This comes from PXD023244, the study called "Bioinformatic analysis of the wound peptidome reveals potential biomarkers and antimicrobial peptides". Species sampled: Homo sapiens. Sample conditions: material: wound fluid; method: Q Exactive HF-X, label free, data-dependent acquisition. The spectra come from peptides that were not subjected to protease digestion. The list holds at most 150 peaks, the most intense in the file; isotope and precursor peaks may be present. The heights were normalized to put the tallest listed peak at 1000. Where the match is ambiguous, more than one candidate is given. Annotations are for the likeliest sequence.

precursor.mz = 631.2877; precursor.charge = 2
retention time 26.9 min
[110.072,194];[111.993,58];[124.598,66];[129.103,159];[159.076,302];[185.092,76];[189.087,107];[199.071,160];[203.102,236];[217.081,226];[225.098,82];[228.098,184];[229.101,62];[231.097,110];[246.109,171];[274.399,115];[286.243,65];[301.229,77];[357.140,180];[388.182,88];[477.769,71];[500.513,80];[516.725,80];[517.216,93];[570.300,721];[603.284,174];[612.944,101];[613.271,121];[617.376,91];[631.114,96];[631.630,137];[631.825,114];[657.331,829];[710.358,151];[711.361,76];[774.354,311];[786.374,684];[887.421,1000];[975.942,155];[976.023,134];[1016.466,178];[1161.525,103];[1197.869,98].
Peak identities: 159.076 = b2, 185.092 = y2-H2O, 189.087 = SE-CO internal, 199.071 = SE-H2O internal, 203.102 = y2, 217.081 = SE internal, 228.098 = b3-H2O, 229.101 = b3-H2O M+1, 231.097 = ET internal, 246.109 = b3, 357.140 = b4-H2O, 570.300 = y5, 657.331 = y6, 786.374 = y7, 887.421 = y8, 1016.466 = y9
Best candidate: TGSETESPRNPS
Chance of being right: 99%
Mods: none | Chemical formula: C49H80N16O23 | Calculated mass: 1260.5582 Da | Intensity explained: 63% | Cleavages seen: 7 of 11 | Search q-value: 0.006 | From protein: Fibrinogen alpha chain (FGA, P02671) | Organism: Homo sapiens